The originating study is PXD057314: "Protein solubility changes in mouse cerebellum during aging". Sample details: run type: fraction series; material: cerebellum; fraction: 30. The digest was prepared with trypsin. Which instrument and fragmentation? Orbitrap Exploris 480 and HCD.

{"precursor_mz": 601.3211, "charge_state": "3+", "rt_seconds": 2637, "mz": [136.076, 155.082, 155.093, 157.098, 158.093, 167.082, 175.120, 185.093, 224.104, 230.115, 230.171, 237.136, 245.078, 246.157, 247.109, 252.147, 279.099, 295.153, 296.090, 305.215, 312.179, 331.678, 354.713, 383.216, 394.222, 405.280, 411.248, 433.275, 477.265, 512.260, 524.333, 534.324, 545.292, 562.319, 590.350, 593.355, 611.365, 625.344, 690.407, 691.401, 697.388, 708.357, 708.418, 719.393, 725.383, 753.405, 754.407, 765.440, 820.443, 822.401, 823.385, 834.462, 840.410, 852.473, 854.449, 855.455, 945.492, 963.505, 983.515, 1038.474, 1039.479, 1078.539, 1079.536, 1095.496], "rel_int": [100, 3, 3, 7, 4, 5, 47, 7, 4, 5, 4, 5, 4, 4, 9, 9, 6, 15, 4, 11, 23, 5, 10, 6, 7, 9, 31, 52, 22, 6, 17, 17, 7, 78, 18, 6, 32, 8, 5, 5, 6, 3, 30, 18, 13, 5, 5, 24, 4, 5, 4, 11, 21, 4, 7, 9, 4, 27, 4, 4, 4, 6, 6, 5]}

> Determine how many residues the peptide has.
It contains 13 residues.

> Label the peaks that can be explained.
175.120 → y1
246.157 → y2
383.216 → y3
512.260 → y4
625.344 → y5
753.405 → y6
854.449 → y7
477.265 → b2
590.350 → b3
719.393 → b4
820.443 → b5
158.093 → y1-NH3
691.401 → a4
305.215 → whole tag

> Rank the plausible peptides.
[+304.2071]-GDLETQTQLEHAR
Est. probability: 99%

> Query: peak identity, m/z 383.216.
The identity of the m/z 383.216 peak is y3: the last 3 residues (HAR), charge 1+.